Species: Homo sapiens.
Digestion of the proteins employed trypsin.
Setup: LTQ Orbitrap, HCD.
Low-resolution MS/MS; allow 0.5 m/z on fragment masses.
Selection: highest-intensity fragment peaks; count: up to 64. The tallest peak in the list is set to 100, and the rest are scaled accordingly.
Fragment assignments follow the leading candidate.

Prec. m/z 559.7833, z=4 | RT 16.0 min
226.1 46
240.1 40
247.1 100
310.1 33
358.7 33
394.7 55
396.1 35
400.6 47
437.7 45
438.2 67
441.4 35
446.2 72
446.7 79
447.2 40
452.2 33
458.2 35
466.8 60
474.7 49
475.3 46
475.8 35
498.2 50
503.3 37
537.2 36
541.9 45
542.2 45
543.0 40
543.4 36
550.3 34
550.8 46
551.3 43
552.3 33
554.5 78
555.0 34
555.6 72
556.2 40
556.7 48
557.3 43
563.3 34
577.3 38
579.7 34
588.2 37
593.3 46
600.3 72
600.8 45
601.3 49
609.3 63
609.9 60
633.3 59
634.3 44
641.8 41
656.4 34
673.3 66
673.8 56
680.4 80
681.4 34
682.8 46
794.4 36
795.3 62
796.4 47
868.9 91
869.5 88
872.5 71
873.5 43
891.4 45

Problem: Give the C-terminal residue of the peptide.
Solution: K (lysine).

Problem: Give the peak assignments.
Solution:
- y6+, 680.4
- y4+, 446.2
- b13++, 673.3
- b11++, 609.3
- y5+, 593.3
- y8+, 891.4
- b4+, 503.3
- y7+, 794.4
- y6+ isotope, 681.4

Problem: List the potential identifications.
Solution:
1. M(+15.99)KNIGRDTPTSAGPNSFNKGK 99%

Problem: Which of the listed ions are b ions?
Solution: b4, b11 and b13.

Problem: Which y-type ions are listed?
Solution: y4, y5, y6, y7 and y8.

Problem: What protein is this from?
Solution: PEST proteolytic signal-containing nuclear protein (PCNP, Q8WW12), residues 132 to 152.

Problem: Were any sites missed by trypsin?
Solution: Missed cleavage count: 3; located after K2, R6 and K19.